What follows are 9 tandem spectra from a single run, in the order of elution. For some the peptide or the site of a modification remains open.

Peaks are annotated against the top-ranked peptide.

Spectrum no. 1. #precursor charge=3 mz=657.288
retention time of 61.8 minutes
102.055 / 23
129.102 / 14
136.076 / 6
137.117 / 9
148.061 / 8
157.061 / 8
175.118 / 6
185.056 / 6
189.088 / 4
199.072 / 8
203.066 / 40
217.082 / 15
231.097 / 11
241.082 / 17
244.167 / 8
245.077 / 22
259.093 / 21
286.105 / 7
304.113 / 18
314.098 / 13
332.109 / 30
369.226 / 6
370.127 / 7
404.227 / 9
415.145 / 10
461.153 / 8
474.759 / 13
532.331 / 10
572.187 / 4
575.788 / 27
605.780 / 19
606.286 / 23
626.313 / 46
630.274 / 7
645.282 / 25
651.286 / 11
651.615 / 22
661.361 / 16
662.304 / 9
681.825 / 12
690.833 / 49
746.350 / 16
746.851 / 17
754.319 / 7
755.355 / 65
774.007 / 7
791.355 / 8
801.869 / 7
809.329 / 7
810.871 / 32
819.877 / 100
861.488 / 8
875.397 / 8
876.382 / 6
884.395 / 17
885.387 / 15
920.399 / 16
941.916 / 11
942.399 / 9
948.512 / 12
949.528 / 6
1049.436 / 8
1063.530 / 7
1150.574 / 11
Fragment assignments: 102.055 = imm. E, 175.118 = y1, 185.056 = b2-H2O, 189.088 = internal-TS, 203.066 = b2, 217.082 = internal-N(deam)E-CO, 231.097 = internal-ET, 241.082 = internal-EE-H2O, 245.077 = internal-N(deam)E, 259.093 = internal-EE, 304.113 = a3, 314.098 = b3-H2O, 332.109 = b3, 404.227 = y3, 461.153 = b4, 474.759 = y8 2+, 572.187 = b5-H2O, 575.788 = y10 2+, 626.313 = y11 2+, 651.286 = parent-H2O 3+, 651.615 = parent-NH3 3+, 661.361 = y5, 681.825 = y12-H2O 2+, 690.833 = y12 2+, 746.350 = y13-H2O 2+, 746.851 = y13-NH3 2+, 755.355 = y13 2+, 810.871 = y14-H2O 2+, 819.877 = y14 2+, 861.488 = y7, 875.397 = y15-H2O 2+, 884.395 = y15 2+, 941.916 = y16 2+, 948.512 = y8, 1063.530 = y9, 1150.574 = y10
Possible sequences:
* SN(deam)EEEETSDSSLEKQTR	very strong
From protein: Supervillin (SVIL, O95425)
Species: Homo sapiens

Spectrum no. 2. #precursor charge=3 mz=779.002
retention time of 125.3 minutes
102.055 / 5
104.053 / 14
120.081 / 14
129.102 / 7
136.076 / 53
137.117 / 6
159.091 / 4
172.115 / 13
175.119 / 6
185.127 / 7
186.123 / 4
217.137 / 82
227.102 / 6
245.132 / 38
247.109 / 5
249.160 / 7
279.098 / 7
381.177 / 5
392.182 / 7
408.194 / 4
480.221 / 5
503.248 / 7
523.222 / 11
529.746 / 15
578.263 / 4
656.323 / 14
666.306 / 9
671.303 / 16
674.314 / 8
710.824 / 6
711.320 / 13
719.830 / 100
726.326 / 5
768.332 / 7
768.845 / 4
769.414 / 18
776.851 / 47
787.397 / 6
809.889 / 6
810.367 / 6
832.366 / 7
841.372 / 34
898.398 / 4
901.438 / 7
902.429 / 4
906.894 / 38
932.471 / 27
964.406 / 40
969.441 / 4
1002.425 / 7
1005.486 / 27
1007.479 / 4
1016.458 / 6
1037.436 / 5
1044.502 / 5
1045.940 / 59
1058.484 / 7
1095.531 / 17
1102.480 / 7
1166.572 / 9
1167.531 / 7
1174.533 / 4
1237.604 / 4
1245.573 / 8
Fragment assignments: 102.055 = imm. E, 104.053 = imm. M, 120.081 = imm. F, 136.076 = imm. Y, 175.119 = y1, 217.137 = a2, 245.132 = b2, 279.098 = internal-YD, 381.177 = internal-PPAD, 392.182 = internal-LYD, 408.194 = b3, 523.222 = b4, 529.746 = y8 2+, 671.303 = y11 2+, 710.824 = y12-H2O 2+, 711.320 = y12-NH3 2+, 719.830 = y12 2+, 768.332 = y13-NH3 2+, 776.851 = y13 2+, 832.366 = y14-H2O 2+, 841.372 = y14 2+, 906.894 = y15 2+, 964.406 = y16 2+, 1045.940 = y17 2+, 1058.484 = y8, 1102.480 = y18 2+
Possible sequences:
* MLYDMENPPADEYFGRC(cam)AR	very strong
From protein: Lipoma-preferred partner (LPP, Q93052)
Species: Homo sapiens

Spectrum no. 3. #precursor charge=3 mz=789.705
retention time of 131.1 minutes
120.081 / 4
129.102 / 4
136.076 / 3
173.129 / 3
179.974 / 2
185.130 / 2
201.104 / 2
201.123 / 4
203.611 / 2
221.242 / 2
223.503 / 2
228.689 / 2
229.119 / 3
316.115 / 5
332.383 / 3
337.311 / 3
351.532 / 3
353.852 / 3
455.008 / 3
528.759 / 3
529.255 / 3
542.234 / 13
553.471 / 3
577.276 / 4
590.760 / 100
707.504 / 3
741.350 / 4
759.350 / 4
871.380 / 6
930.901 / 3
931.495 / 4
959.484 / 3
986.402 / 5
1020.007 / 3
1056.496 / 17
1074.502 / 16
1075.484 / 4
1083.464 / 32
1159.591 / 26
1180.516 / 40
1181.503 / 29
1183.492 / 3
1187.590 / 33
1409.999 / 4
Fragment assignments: 136.076 = imm. Y, 201.123 = a2, 229.119 = b2, 528.759 = b10-H2O 2+, 542.234 = y8 2+, 577.276 = y4, 590.760 = y9 2+, 741.350 = y12 2+, 871.380 = y6, 986.402 = y7, 1056.496 = b10-H2O, 1074.502 = b10, 1083.464 = y8, 1159.591 = a11, 1180.516 = y9, 1187.590 = b11
Possible sequences:
* LDGN(deam)RISETSLPPDMYEC(cam)LR	strong
From protein: Lumican (LUM, P51884)
Species: Homo sapiens

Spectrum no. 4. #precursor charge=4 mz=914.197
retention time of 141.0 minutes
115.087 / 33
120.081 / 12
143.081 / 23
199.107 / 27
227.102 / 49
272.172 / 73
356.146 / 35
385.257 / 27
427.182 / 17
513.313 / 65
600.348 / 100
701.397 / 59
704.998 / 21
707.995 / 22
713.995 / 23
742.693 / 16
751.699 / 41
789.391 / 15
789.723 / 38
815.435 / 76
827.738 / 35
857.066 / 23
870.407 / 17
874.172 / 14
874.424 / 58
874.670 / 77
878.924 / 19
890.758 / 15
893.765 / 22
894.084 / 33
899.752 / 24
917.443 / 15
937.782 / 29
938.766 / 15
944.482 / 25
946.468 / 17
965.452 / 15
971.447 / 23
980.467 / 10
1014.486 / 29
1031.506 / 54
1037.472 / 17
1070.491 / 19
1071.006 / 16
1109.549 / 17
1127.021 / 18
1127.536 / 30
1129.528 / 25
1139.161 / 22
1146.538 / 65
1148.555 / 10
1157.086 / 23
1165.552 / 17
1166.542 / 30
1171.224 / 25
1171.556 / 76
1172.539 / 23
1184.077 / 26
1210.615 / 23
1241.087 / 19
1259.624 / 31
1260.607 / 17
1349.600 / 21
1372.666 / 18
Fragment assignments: 115.087 = a2, 143.081 = b2, 272.172 = y2, 356.146 = internal-PEE, 385.257 = y3, 427.182 = internal-APEE, 513.313 = y5, 600.348 = y6, 701.397 = y7, 815.435 = y8, 944.482 = y9, 965.452 = b10-H2O, 1014.486 = y10-NH3, 1031.506 = y10, 1146.538 = y11, 1171.224 = y32 3+, 1171.556 = y32 3+ M+1, 1259.624 = y12
Possible sequences:
* AAPEEAETLAETEPERHLGSYLLDSENTSGALPR	strong
From protein: Homeobox protein Nkx-3.1 (NKX3-1, Q99801)
Species: Homo sapiens

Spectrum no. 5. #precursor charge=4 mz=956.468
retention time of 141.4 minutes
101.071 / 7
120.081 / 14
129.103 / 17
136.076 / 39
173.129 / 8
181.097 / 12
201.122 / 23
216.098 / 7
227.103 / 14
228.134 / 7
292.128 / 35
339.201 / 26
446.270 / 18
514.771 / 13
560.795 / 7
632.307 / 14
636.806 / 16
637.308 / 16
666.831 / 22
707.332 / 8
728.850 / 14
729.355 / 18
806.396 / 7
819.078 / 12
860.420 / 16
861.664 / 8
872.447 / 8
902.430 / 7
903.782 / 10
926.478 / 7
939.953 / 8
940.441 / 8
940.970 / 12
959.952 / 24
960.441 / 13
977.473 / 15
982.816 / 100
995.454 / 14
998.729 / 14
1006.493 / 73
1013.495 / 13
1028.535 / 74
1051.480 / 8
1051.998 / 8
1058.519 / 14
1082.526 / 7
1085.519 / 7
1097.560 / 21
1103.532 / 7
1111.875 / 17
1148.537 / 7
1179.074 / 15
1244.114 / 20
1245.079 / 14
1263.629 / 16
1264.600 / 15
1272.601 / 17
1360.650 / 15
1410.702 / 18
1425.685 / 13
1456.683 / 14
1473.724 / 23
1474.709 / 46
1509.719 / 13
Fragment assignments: 101.071 = imm. Q, 120.081 = imm. F, 136.076 = imm. Y, 173.129 = a2, 201.122 = b2, 216.098 = internal-QS, 227.103 = internal-PE, 228.134 = internal-AGV, 292.128 = internal-YQ, 446.270 = y4, 514.771 = y9 2+, 632.307 = b6-H2O, 707.332 = b7, 806.396 = b8, 860.420 = b9-NH3, 872.447 = y17 2+, 940.970 = y18 2+, 982.816 = y27 3+, 1006.493 = y28 3+, 1028.535 = y9, 1058.519 = y30 3+, 1085.519 = b11-H2O, 1097.560 = y21 2+, 1103.532 = b11, 1179.074 = y22 2+, 1360.650 = y25 2+, 1410.702 = y13-NH3, 1473.724 = y27 2+
Possible sequences:
* SLYQSAGVAPESFEYIEAHGTGTKVGDPQELN(deam)GITR	moderate
* SLYQSAGVAPESFEYIEAHGTGTKVGDPQ(deam)ELNGITR	very weak
From protein: Fatty acid synthase (FASN, P49327)
Species: Homo sapiens

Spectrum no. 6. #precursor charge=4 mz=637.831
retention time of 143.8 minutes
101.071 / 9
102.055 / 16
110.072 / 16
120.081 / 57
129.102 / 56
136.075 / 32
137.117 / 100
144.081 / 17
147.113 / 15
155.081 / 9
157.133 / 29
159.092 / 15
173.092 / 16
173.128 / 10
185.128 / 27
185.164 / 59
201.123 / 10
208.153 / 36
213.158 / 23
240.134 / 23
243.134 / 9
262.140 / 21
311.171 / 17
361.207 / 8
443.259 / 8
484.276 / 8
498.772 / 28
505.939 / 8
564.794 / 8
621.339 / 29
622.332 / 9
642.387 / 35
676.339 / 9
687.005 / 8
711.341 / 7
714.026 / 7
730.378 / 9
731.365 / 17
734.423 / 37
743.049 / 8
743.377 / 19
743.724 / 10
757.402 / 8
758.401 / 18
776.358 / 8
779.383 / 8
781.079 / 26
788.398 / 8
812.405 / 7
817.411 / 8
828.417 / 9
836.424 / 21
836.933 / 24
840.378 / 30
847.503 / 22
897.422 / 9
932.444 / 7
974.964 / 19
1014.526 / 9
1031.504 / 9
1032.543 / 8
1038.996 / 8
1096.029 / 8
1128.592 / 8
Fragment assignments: 102.055 = imm. E, 120.081 = imm. F, 129.102 = y1-H2O, 147.113 = y1, 185.164 = a2, 213.158 = b2, 262.140 = y2, 361.207 = y3, 443.259 = y8 2+, 498.772 = y9-H2O 2+, 564.794 = y10 2+, 642.387 = y6, 730.378 = b6, 757.402 = y7, 779.383 = y20 3+, 836.424 = y15 2+, 836.933 = y15 2+ M+1, 1031.504 = b9, 1128.592 = y10
Possible sequences:
* VLMEKEFPGFLENQ(deam)KDPLAVDK	weak
* VLMEKEFPGFLEN(deam)QKDPLAVDK	very weak
From protein: Protein S100-A10 (S100A10, P60903)
Species: Homo sapiens

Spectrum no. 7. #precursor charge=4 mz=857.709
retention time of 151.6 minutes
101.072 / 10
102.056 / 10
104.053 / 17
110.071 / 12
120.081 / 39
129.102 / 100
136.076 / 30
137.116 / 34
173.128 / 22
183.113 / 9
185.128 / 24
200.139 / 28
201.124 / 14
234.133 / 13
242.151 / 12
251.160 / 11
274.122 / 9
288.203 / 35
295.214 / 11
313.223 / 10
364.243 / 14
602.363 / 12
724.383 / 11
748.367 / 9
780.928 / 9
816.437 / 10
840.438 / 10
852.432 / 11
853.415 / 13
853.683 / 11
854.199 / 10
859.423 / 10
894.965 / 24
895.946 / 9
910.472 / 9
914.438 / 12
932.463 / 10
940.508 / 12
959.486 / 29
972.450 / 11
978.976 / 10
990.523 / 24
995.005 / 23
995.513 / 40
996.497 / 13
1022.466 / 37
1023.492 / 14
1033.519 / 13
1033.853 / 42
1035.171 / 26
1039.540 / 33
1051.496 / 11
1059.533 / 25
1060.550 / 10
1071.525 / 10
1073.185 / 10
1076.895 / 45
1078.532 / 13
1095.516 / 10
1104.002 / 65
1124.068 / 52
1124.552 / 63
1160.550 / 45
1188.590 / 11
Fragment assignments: 101.072 = imm. Q, 102.056 = imm. E, 120.081 = imm. F, 183.113 = b2-NH3, 200.139 = b2, 295.214 = b3-H2O, 313.223 = b3, 602.363 = y6, 724.383 = y14 2+, 780.928 = y15 2+, 894.965 = y17 2+, 910.472 = y25 3+, 940.508 = b8, 959.486 = y18 2+, 995.005 = y19 2+, 995.513 = y19 2+ M+1, 996.497 = y27 3+, 1059.533 = y20 2+, 1076.895 = y29 3+, 1124.068 = y21 2+
Possible sequences:
* AKLQEEIQLKEEAENNLAAFRADVDAATLAR	strong
From protein: Desmin (DES, P17661)
Species: Homo sapiens

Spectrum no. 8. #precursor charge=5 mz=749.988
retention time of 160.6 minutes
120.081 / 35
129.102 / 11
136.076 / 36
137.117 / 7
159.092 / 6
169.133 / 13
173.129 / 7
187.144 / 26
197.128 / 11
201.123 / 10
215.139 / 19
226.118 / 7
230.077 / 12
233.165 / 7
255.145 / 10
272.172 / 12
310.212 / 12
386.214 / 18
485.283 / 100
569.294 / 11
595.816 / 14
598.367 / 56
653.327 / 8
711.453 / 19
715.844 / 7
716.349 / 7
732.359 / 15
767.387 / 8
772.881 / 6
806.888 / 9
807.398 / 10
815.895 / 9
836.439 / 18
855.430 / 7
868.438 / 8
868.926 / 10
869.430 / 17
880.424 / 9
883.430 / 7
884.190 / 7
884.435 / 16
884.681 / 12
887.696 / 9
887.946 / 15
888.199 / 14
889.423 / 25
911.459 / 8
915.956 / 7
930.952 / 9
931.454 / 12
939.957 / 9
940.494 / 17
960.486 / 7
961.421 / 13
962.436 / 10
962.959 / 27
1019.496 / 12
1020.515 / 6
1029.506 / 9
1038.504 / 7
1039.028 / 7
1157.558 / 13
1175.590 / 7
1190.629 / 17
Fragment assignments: 120.081 = imm. F, 136.076 = imm. Y, 169.133 = internal-PV-CO, 173.129 = a2, 197.128 = internal-PV, 201.123 = b2, 230.077 = internal-NN(deam), 255.145 = y2-NH3, 272.172 = y2, 386.214 = y3, 485.283 = y4, 569.294 = internal-PKDDL, 598.367 = y5, 711.453 = y6, 715.844 = b13 2+, 716.349 = b13 2+ M+1, 732.359 = internal-PKDDLY, 806.888 = b15-H2O 2+, 815.895 = b15 2+, 836.439 = y14 2+, 868.438 = b8, 880.424 = b16-H2O 2+, 930.952 = b17-H2O 2+, 931.454 = b17-H2O 2+ M+1, 939.957 = b17 2+, 1029.506 = b19-NH3 2+
Possible sequences:
* LSSLGC(cam)HLKDFGDLSFTPVPKDDLYNN(deam)LIVNPR	weak
* LSSLGC(cam)HLKDFGDLSFTPVPKDDLYN(deam)NLIVNPR	very weak
* LSSLGC(cam)HLKDFGDLSFTPVPKDDLYNNLIVNPR isolated at M+1	very weak
From protein: Arginase-2, mitochondrial (ARG2, P78540)
Species: Homo sapiens

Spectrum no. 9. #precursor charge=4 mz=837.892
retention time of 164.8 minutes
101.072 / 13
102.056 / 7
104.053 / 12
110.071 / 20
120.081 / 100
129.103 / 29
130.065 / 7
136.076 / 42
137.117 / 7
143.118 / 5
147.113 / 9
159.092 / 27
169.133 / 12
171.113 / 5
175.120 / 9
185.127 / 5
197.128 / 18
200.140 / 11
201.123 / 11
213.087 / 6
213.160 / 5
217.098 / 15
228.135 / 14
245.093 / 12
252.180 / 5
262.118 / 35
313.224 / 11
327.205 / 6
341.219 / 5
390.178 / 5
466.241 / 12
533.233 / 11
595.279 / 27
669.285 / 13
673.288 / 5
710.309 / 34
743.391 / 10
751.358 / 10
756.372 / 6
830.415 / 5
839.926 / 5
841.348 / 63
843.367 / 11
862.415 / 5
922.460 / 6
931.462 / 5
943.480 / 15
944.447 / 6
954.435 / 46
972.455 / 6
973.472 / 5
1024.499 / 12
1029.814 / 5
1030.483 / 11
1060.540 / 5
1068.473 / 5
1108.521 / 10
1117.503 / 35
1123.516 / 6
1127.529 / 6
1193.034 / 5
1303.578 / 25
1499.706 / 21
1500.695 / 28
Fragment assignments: 101.072 = imm. Q, 102.056 = imm. E, 104.053 = imm. M, 110.071 = imm. H, 120.081 = imm. F, 136.076 = imm. Y, 159.092 = imm. W, 169.133 = internal-PV-CO, 175.120 = y1, 185.127 = internal-LA, 197.128 = internal-PV, 245.093 = b2-NH3, 262.118 = b2, 390.178 = b3, 466.241 = y4, 595.279 = y5, 710.309 = y6, 841.348 = y7, 944.447 = y15 2+, 954.435 = y8, 1029.814 = b26 3+, 1117.503 = y9, 1123.516 = y19 2+, 1303.578 = y10, 1499.706 = y12
Possible sequences:
* FNQTYQLAHGTAEEKMPVWYIMDEFGSR	very strong
From protein: Tubulin--tyrosine ligase-like protein 12 (TTLL12, Q14166)
Species: Homo sapiens

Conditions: Source species: Homo sapiens. Recorded for this sample: material: FFPE prostate tissue; extract: whole cell protein extract; method: super-SILAC spike-in, SAX fractionation, Q Exactive. Protease used: trypsin. The data were collected using HCD fragmentation.